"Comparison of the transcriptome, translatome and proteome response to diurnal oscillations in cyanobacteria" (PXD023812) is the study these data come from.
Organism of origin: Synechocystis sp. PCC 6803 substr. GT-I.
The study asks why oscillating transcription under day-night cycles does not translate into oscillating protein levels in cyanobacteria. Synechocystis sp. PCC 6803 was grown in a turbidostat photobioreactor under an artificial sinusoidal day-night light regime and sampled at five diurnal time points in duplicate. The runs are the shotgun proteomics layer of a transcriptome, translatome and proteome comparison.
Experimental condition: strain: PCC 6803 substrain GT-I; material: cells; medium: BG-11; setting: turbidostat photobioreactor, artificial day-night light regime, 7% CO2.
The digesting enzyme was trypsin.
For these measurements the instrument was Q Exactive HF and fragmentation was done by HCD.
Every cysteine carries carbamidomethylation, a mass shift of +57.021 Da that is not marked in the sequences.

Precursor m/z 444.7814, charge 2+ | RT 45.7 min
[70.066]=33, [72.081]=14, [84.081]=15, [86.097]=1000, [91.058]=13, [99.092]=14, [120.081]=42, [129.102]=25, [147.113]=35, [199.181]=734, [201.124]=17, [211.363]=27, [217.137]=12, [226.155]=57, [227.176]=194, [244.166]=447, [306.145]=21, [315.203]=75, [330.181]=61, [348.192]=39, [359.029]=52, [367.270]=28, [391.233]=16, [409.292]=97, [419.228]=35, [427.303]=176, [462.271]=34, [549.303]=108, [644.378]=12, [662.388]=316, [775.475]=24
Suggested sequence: LILSFAPK
Confidence: 99%
Chemical formula: C44H73N9O10
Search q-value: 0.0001
Measured neutral mass: 887.548 Da
Order not shown by the fragments: none
Peaks accounted for: 147.113: y1; 244.166: y2; 315.203: y3; 462.271: y4; 549.303: y5; 662.388: y6; 775.475: y7; 227.176: b2; 129.102: y1-H2O; 226.155: y2-H2O; 644.378: y6-H2O; 199.181: a2; 201.124: int LS; 306.145: int SFA; 330.181: int LSF-H2O; 348.192: int LSF; 419.228: int LSFA; 70.066: imm(P); 84.081: imm(K-NH3); 86.097: imm(L/I); 120.081: imm(F)